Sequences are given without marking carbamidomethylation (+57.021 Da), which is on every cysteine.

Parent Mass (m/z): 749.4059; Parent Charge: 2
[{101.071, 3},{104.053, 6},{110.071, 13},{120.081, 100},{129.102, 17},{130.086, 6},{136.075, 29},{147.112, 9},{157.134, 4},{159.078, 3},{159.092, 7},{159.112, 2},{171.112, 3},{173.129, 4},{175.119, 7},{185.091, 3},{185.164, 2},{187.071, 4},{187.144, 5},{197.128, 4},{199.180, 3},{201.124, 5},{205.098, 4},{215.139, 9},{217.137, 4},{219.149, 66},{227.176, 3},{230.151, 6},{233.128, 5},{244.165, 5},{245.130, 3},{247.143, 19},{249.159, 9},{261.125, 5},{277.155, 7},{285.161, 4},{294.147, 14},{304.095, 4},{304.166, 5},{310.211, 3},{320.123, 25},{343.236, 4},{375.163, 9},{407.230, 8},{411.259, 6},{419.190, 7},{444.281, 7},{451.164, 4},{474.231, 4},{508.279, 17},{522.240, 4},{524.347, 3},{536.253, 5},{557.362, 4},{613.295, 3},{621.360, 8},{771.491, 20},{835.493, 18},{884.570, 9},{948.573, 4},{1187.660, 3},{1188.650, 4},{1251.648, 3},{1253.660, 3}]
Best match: VFGDMITLLTLM[Oxidation]K
ID confidence: firm
Theoretical neutral mass: 1496.7983 Da
Precursor error: -0.7 ppm
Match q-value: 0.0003
Marked peaks: 104.053 (M immonium) | 120.081 (F immonium) | 129.102 (y1-H2O) | 130.086 (y1-NH3) | 147.112 (y1) | 187.144 (int IT-CO) | 197.128 (int IT-H2O) | 199.180 (int LL-CO) | 205.098 (int FG) | 215.139 (int IT) | 217.137 (int MI-CO) | 219.149 (a2) | 227.176 (int LL) | 230.151 (y2-CH4SO) | 233.128 (int LM[Oxidation]-CO) | 245.130 (int MI) | 247.143 (b2) | 261.125 (int LM[Oxidation]) | 294.147 (y2) | 304.095 (int GDM) | 304.166 (b3) | 320.123 (int FGD) | 407.230 (y3) | 419.190 (b4) | 444.281 (y4-CH4SO) | 451.164 (int FGDM) | 508.279 (y4) | 557.362 (y5-CH4SO) | 621.360 (y5) | 771.491 (y7-CH4SO) | 835.493 (y7) | 948.573 (y8) | 1187.660 (y11-CH4SO)

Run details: Enzyme: trypsin. The instrument in this experiment was Q Exactive. The peak lists were processed by MaxQuant, which moves fragments of known charge to their 1+ m/z.